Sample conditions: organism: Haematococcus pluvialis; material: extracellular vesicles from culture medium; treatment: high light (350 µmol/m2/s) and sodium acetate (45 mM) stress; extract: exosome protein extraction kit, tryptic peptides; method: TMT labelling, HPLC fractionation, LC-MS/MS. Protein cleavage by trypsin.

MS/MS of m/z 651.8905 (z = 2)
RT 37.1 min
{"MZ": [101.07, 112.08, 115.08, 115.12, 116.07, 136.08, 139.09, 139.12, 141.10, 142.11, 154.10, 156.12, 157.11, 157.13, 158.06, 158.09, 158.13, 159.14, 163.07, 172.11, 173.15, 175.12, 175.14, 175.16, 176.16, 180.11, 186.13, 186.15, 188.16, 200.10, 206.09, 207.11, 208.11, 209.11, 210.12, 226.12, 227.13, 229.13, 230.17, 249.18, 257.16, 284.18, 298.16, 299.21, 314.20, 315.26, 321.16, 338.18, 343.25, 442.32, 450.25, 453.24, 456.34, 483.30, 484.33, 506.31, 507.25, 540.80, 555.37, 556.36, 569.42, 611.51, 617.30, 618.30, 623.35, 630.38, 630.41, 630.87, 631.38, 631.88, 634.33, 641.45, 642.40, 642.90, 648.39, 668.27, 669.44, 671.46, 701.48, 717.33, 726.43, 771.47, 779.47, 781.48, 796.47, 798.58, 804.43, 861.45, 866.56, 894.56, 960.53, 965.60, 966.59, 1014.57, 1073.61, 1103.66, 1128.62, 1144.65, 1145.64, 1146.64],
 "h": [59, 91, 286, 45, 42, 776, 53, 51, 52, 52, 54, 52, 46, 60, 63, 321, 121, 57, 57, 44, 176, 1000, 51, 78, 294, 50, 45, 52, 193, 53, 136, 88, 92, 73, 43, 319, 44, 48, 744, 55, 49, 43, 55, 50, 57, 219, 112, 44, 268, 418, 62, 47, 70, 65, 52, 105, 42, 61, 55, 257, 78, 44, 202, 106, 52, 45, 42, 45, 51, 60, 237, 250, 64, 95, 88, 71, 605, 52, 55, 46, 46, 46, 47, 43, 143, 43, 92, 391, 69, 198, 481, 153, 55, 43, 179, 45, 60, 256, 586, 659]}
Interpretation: (tmt)-LVGGLPQAYR
P(correct): 99%
Monoisotopic mass: 1301.7659 Da; Error: +0.4 ppm; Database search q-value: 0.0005; Protein: Glycosyltransferase (HaLaN_17143, A0A699ZKF4); Precursor neutral mass: 1301.766 Da; Stretches of unproven order: P6-Q7
Peak labels: y1 +R 175.12, y2 +Y 338.18, y5 +PQA 634.33, y7 +GL 804.43, y8 +G 861.45, y9 +V 960.53, b1 +(tmt)-L 343.25, b2 +V 442.32, b4 +GG 556.36, b5 +L 669.44, b7 +PQ 894.56, b8 +A 965.60, y1-NH3 158.09, y2-NH3 321.16, y5-NH3 617.30, a1 315.26, a5 641.45, a7 866.56, internal-QA 200.10, internal-PQ 226.12, immonium Q 101.07, immonium Y 136.08, intact tag 230.17